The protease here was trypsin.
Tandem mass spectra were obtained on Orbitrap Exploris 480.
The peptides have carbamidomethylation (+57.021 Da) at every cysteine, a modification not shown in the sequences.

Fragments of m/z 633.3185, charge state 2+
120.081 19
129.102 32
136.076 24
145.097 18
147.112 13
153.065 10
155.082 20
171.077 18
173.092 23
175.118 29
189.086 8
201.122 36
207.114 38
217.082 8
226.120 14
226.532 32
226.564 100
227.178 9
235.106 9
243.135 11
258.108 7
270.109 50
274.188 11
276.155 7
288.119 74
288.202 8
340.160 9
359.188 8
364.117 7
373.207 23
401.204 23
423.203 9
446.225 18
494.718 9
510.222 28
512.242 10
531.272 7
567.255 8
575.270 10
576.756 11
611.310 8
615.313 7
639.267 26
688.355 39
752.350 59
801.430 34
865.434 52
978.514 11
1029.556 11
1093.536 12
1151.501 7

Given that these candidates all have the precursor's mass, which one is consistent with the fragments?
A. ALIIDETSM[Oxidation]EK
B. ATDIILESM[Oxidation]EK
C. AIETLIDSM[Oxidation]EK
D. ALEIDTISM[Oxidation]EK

Option: B; peptide: ATDIILESM[Oxidation]EK. Ion types: b and y; matched: 3 for A, 11 for B, 3 for C and 3 for D.

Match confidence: 99%
Peak annotations:
y1 147.112
y2 276.155
y4 510.222
y5 639.267
y6 752.350
y7 865.434
y8 978.514
y9 1093.536
b2 173.092
b3 288.119
b4 401.204
y1-H2O 129.102
y4-CH4SO 446.225
y5-CH4SO 575.270
y6-CH4SO 688.355
y7-CH4SO 801.430
b2-H2O 155.082
b3-H2O 270.109
a2 145.097
a4 373.207
internal ESM[Oxidation] 364.117